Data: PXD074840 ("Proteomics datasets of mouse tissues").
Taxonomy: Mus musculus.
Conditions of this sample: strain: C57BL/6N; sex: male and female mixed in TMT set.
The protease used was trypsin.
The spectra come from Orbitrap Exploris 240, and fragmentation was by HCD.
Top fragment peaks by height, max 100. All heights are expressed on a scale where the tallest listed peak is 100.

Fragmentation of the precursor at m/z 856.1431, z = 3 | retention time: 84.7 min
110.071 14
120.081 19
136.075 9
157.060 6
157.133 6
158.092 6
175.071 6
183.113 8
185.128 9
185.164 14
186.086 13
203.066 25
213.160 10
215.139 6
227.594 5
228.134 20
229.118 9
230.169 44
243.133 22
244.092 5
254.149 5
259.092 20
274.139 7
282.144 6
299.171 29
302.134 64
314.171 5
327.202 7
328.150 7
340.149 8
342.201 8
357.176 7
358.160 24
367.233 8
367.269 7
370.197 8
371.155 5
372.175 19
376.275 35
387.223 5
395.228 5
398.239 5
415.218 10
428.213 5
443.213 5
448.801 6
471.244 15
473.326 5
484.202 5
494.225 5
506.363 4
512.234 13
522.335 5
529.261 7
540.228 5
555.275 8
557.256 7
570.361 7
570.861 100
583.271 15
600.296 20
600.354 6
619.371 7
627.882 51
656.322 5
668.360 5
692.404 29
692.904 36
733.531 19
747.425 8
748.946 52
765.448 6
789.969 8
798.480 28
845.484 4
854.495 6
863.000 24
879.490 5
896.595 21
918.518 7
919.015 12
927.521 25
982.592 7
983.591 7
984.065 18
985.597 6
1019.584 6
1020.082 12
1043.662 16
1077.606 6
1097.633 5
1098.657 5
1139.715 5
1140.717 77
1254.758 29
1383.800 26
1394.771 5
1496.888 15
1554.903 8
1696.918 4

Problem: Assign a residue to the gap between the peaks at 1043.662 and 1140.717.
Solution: The gap is 97.055, which matches proline (P), residue mass 97.053.

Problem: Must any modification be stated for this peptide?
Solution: Yes, a TMT 6/10/11-plex tag on K17 and a TMT 6/10/11-plex tag on K18.

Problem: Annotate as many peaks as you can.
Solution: y5(2+) 570.86 | y5 1140.72 | b3 302.13 | y8(2+) 748.95 | y6(2+) 627.88 | tag ion 230.17 | y7(2+) isotope 692.90 | y1 376.28 | y6 1254.76 | y7(2+) 692.40 | int. LNA 299.17 | y9(2+) 798.48 | y7 1383.80 | y11(2+) 927.52 | b2 203.07 | int. EEV 358.16 | y10(2+) 863.00 | int. LE 243.13 | y3 896.60 | int. LN 228.13 | b6 600.30 | int. EE 259.09 | int. LEE 372.18 | y2 733.53 | imm(F) 120.08 | y12(2+) 984.07 | y4 1043.66 | y8 1496.89 | b6-17 583.27 | int. LEEV 471.24 | int. VL-28 185.16 | b5-17 512.23 | int. NA 186.09 | y13(2+) isotope 1020.08 | y11-17(2+) 919.02 | b4 415.22 | int. VL 213.16 | imm(Y) 136.08 | int. AL 185.13 | int. EV 229.12 | int. EEV-18 340.15 | y9-17(2+) 789.97 | int. EVI 342.20 | int. VLN 327.20 | b5 529.26 | int. IEN 357.18 | a3 274.14 | y11-18(2+) 918.52 | y6-17(2+) 619.37 | y2(2+) 367.27 | y13(2+) 1019.58 | y10-17(2+) 854.50 | int. NA-28 158.09 | a2 175.07 | int. AL-28 157.13 | int. PFYK(tmt) 765.45 | y3(2+) 448.80 | int. LE-28 215.14 | y4(2+) 522.34 | int. ALE 314.17 | int. VLNA 398.24 | int. ALEE 443.21 | int. NALE 428.21 | a4 387.22 | int. EN 244.09

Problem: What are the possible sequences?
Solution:
1. SDVLNALEEVIENPFYK(tmt)K(tmt), probability 99%

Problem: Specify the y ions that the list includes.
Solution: y1, y2, y3, y4, y5, y6, y7, y8, y9, y10, y11, y12 and y13.